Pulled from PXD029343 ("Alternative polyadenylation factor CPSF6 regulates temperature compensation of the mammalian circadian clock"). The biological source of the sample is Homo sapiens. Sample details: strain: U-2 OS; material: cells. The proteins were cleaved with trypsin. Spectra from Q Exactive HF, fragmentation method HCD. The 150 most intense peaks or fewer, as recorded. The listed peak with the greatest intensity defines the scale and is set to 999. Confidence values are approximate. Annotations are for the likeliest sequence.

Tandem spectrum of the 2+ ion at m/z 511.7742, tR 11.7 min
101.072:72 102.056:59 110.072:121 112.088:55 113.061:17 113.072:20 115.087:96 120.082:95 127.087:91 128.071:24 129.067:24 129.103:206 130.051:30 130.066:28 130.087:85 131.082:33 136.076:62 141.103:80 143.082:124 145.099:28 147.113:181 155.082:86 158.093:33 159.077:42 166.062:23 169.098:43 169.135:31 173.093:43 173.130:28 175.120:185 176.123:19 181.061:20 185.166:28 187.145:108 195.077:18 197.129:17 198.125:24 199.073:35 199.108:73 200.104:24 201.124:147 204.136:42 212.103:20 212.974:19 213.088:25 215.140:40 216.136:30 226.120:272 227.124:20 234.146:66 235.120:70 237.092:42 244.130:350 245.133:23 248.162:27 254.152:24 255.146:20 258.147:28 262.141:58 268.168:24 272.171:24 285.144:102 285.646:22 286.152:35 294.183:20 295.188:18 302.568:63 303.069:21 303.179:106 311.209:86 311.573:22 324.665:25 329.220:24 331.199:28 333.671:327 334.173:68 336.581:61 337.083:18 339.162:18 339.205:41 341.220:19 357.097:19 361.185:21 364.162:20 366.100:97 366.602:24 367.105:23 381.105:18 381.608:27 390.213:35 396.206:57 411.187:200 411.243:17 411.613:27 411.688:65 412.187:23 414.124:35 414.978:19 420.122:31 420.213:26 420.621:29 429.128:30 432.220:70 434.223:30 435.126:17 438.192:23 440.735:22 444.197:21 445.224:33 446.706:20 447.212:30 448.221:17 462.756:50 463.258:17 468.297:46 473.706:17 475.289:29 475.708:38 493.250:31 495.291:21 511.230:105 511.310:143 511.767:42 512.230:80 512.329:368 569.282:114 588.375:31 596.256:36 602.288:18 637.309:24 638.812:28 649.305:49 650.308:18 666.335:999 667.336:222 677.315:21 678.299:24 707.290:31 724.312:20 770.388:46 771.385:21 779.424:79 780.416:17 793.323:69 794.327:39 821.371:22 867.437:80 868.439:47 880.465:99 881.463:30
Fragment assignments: 175.120 is y1 +R; 303.179 is y2 +Q; 432.220 is y3 +E; 569.282 is y4 +H; 285.144 is y4^2; 666.335 is y5 +P; 333.671 is y5^2; 779.424 is y6 +L; 390.213 is y6^2; 880.465 is y7 +T; 440.735 is y7^2; 143.082 is b2 +AA; 244.130 is b3 +T; 158.093 is y1-17; 286.152 is y2-17; 649.305 is y5-17; 324.665 is y5-18^2; 226.120 is b3-18; 339.205 is b4-18; 115.087 is a2; 216.136 is a3; 145.099 is internal AT-28; 155.082 is internal AT-18; 173.093 is internal AT; 187.145 is internal TL-28; 197.129 is internal TL-18; 215.140 is internal TL; 235.120 is internal PH; 364.162 is internal PHE; 101.072 is imm(Q); 102.056 is imm(E); 110.072 is imm(H); 112.088 is imm(R-17); 176.123 is y1 13C; 227.124 is b3-18 13C; 245.133 is b3 13C; 285.646 is y4^2 13C; 334.173 is y5^2 13C; 650.308 is y5-17 13C; 667.336 is y5 13C; 881.463 is y7 13C
First choice: AATLPHEQR (99%)
PTMs: none
Chemical formula: C43H71N15O14
Calculated monoisotopic mass: 1021.5305 Da
Mass error: +3.3 ppm
Share of listed intensity explained: 47%
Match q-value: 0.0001
Precursor neutral mass: 1021.534 Da
Stretches of unproven order: none